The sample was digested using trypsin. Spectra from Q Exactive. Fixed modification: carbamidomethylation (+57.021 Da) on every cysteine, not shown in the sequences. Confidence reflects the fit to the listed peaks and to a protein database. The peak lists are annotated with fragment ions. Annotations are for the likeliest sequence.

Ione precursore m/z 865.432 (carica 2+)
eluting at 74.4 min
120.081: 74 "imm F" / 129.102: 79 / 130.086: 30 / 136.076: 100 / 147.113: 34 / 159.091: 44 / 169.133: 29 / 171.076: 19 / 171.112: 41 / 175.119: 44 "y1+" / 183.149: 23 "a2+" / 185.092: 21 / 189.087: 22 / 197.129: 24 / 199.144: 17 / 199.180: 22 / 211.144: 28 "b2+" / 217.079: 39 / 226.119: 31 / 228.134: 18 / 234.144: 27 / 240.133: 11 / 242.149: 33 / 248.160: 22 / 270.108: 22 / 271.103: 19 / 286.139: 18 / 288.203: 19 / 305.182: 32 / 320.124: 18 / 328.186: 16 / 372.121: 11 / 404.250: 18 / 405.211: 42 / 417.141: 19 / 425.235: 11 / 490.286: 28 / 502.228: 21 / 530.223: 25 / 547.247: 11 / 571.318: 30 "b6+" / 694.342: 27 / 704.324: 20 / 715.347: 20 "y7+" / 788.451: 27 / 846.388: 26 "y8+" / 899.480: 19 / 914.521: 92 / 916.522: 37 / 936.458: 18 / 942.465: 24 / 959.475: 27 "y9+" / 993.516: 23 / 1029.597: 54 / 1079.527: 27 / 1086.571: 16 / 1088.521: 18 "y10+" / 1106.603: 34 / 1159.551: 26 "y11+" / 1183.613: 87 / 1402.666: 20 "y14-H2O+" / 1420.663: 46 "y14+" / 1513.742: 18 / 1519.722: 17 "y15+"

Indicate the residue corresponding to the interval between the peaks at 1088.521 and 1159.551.
The distance between the peaks is 71.030, which fits the residue mass of alanine (A), 71.037.

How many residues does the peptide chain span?
Length: 17 residues.

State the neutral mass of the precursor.
Subtract 1.00728 from the m/z and multiply the result by 2: 1728.849 Da.

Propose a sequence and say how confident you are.
- LPVGGFAELMGSNGPQR, probability 90%

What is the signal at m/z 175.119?
What appears at m/z 175.119 is y1+, namely the last residue (R), charge 1+.

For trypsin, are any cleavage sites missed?
There are none.

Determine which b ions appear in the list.
b2 and b6.

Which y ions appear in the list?
y1, y7, y8, y9, y10, y11, y14 and y15.